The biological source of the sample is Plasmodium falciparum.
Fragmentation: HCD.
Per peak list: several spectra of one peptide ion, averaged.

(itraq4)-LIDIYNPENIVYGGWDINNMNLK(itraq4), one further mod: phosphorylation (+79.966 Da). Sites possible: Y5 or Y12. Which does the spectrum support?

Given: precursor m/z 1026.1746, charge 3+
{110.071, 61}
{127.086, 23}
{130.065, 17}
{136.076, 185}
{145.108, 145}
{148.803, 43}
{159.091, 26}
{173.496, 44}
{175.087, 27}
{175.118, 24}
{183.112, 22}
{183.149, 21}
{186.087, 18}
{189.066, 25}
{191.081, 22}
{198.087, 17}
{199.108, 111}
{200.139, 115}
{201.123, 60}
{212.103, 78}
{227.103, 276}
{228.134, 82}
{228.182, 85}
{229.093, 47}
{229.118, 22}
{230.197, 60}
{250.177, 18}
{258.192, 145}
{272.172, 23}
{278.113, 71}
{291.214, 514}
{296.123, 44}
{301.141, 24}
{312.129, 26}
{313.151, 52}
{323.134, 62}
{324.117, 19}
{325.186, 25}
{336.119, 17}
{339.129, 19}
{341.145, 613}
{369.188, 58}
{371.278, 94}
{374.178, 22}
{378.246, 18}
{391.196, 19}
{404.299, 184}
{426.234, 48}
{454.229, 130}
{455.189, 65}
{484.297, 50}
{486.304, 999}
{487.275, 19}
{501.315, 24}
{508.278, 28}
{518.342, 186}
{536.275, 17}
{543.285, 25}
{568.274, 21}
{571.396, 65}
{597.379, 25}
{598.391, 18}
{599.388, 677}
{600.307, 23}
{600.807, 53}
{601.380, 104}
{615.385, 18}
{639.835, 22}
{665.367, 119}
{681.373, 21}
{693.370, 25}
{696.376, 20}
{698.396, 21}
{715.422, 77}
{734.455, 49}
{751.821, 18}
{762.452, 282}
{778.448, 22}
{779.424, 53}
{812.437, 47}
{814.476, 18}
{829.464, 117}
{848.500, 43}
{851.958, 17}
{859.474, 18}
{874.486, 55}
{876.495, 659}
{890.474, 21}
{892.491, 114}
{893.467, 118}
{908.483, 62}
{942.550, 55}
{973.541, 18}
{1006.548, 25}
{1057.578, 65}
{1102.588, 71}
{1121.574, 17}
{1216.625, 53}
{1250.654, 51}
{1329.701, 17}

Compatible with b5 at 762.452, b6 at 876.495 and b8 at 1102.588: Y12. Not compatible: Y5. Site = Y12; peptide = (itraq4)-LIDIYNPENIVY(ph)GGWDINNMNLK(itraq4).

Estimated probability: 99%
Fragment matches: 136.076 = imm Y, 145.108 = cleaved tag, 159.091 = imm W, 199.108 = internal PE-28, 200.139 = internal NI-28, 201.123 = internal ID-28, 212.103 = internal NP, 227.103 = internal PE, 228.134 = internal NI, 229.093 = internal NN, 229.118 = internal ID, 230.197 = a1, 258.192 = b1, 278.113 = internal YN, 291.214 = y1, 323.134 = internal NPE-18, 341.145 = internal NPE, 371.278 = b2, 391.196 = internal IYN, 404.299 = y2, 454.229 = internal PENI, 455.189 = internal NPEN, 486.304 = b3, 501.315 = y3-17, 518.342 = y3, 571.396 = a4, 599.388 = b4, 734.455 = a5, 762.452 = b5, 848.500 = a6, 859.474 = b6-17, 876.495 = b6, 973.541 = b7, 1102.588 = b8, 1216.625 = b9